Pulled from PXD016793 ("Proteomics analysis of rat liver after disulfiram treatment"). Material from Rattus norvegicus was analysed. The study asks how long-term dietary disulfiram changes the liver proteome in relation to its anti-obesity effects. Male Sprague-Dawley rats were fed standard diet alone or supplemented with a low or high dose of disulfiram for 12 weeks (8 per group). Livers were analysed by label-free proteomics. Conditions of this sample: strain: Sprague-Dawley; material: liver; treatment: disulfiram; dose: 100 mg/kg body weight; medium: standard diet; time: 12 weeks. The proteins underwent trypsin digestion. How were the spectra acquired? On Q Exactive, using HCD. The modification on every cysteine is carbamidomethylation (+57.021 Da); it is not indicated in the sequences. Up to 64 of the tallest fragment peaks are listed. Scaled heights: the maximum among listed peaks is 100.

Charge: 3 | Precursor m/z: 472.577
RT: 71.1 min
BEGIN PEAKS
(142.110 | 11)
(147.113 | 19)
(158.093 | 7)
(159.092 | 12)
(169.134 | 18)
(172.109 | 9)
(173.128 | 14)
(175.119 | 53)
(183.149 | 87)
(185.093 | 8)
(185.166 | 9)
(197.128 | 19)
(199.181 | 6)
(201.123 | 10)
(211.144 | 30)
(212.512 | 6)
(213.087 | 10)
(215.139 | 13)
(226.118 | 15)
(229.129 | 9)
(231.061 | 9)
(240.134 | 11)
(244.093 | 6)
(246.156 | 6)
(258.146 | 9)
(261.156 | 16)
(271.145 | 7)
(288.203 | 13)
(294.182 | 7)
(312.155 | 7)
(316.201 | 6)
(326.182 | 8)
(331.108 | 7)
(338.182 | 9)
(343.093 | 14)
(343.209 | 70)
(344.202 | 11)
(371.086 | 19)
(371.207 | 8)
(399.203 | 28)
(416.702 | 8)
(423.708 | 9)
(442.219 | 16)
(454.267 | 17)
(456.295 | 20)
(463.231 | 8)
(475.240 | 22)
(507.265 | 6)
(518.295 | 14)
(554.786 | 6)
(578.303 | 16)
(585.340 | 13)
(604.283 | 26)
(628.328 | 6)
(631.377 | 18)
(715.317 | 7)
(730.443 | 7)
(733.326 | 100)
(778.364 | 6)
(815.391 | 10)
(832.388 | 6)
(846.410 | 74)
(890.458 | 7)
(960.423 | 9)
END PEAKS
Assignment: KEPVFN[+0.9840]DELPAR
Probability: 98%
Mods: deamidation on N6
Chemical formula: C63H98N16O21
Matched intensity: 23%
Cleavages seen: 8 of 11
Order taken from the database: K1-E2, P3-V4, N6-D7
Fragment assignments:
BEGIN PEAKS
(142.110 | 11) (?)
(147.113 | 19) (?)
(158.093 | 7) (y1-NH3)
(159.092 | 12) (?)
(169.134 | 18) (?)
(172.109 | 9) (y3 2+)
(173.128 | 14) (?)
(175.119 | 53) (y1)
(183.149 | 87) (?)
(185.093 | 8) (?)
(185.166 | 9) (?)
(197.128 | 19) (?)
(199.181 | 6) (?)
(201.123 | 10) (?)
(211.144 | 30) (?)
(212.512 | 6) (?)
(213.087 | 10) (?)
(215.139 | 13) (?)
(226.118 | 15) (?)
(229.129 | 9) (y2-NH3)
(231.061 | 9) (?)
(240.134 | 11) (b2-H2O)
(244.093 | 6) (?)
(246.156 | 6) (y2)
(258.146 | 9) (b2)
(261.156 | 16) (?)
(271.145 | 7) (?)
(288.203 | 13) (?)
(294.182 | 7) (?)
(312.155 | 7) (?)
(316.201 | 6) (?)
(326.182 | 8) (y3-NH3)
(331.108 | 7) (?)
(338.182 | 9) (?)
(343.093 | 14) (?)
(343.209 | 70) (y3)
(344.202 | 11) (?)
(371.086 | 19) (?)
(371.207 | 8) (?)
(399.203 | 28) (?)
(416.702 | 8) (?)
(423.708 | 9) (?)
(442.219 | 16) (?)
(454.267 | 17) (b4)
(456.295 | 20) (y4)
(463.231 | 8) (?)
(475.240 | 22) (?)
(507.265 | 6) (?)
(518.295 | 14) (?)
(554.786 | 6) (?)
(578.303 | 16) (?)
(585.340 | 13) (y5)
(604.283 | 26) (?)
(628.328 | 6) (?)
(631.377 | 18) (?)
(715.317 | 7) (?)
(730.443 | 7) (?)
(733.326 | 100) (?)
(778.364 | 6) (?)
(815.391 | 10) (y7)
(832.388 | 6) (?)
(846.410 | 74) (?)
(890.458 | 7) (?)
(960.423 | 9) (b8)
END PEAKS